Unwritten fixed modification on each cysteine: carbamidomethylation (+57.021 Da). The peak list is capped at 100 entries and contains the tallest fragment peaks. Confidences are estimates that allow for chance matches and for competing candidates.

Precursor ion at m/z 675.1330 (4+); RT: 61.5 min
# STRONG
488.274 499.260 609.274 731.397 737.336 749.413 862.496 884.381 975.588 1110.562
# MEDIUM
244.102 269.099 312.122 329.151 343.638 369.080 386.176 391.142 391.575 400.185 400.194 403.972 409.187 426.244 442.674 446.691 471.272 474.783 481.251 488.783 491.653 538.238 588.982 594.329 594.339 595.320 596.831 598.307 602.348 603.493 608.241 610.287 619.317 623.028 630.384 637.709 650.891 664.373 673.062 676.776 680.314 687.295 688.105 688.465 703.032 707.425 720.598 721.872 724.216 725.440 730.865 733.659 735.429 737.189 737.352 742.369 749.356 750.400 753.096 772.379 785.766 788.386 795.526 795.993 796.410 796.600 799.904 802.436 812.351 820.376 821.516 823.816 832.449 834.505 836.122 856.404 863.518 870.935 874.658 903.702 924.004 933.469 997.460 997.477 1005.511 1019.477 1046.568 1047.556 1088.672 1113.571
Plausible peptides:
#1 LVHAQSILLILGTQVLLM(+15.99)GAAEAYR at M+1 (confidence 85%)
#2 LVHAQSILLILGTQ(+0.98)VLLM(+15.99)GAAEAYR (confidence 5%)
Calculated mass: 2695.5095 Da | Bond coverage: 11 of 24 | Residues whose order the peaks leave open: L1-I7, L11-V15, E22-R25
Peak annotations (first sequence): y9 2+ 499.260, y4 538.238, y5 609.274, y5 isotope 610.287, b6-NH3 619.317, y6 680.314, b7-H2O 731.397, b14-H2O 2+ 735.429, y7 737.352, b7 749.413, y15-NH3 2+ 796.410, y8-CH4SO 820.376, a8 834.505, b8 862.496, y8 884.381, y9-CH4SO 933.469, b9 975.588, y9 997.477, b10 1088.672, y10 1110.562

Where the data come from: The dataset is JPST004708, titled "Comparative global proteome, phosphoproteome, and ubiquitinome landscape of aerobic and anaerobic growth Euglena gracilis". Species sampled: Euglena gracilis. Conditions of this sample: strain: NIES-48; material: cells; treatment: anaerobic (sealed, dark, no shaking, 2 days); medium: nitrogen-free modified Cramer-Myers medium pH 3.5; extract: K-epsilon-GG ubiquitin remnant peptide enrichment; method: timsTOF HT, 60 min gradient, DDA. The protein sample was treated with trypsin for digestion.